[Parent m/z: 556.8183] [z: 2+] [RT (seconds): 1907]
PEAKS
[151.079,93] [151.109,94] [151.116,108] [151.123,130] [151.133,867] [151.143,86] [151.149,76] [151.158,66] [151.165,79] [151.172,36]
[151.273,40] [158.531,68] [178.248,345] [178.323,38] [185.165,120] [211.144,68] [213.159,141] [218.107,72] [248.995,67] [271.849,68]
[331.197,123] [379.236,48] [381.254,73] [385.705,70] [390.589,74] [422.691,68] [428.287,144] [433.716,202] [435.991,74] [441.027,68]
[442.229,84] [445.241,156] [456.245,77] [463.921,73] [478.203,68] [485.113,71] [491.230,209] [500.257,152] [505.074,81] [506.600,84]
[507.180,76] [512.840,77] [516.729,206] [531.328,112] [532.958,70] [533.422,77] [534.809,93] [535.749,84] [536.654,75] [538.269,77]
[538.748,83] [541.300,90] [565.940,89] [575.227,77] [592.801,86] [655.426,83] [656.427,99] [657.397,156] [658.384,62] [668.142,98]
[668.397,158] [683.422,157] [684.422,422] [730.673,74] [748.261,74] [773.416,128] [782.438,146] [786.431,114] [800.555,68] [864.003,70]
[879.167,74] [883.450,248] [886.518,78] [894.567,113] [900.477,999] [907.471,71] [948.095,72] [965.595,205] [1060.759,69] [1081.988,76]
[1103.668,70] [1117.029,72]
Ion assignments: y3+ +SPK = 331.20 | y4+ +N = 445.24 | y6+ +VI = 657.40 | y7+ +E = 786.43 | y8+ +N = 900.48 | b2+ +VI = 213.16 | b4+ +NE = 456.25 | b6+ +VI = 668.40 | b7+ +N = 782.44 | y5-NH3+ = 541.30 | y8-NH3+ = 883.45 | y8-NH3++ = 442.23 | a2+ = 185.17
Proposed sequence: VINEVINSPK 99%
Modifications: none
Calculated mass: 1111.6237 Da
Intensity explained: 26%
Cleavages seen: 5 of 9
Source protein: N-acetyltransferase ESCO1 (ESCO1, Q5FWF5)
Position in protein: 193-202
Protein's organism: Homo sapiens
Residues the ladder does not order: V1-I2, V5-I6, S8-K10

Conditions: This one is from Homo sapiens. Sample details: material: CD34-enriched hematopoietic progenitor cells from mobilized blood; clinical group: benign (no hematological malignancy); extract: HLA class I peptides (W6/32 immunoaffinity); method: nano-LC-MS/MS, Orbitrap Fusion Lumos, CID, positive. Protease: none. Ion dissociation was performed by CID.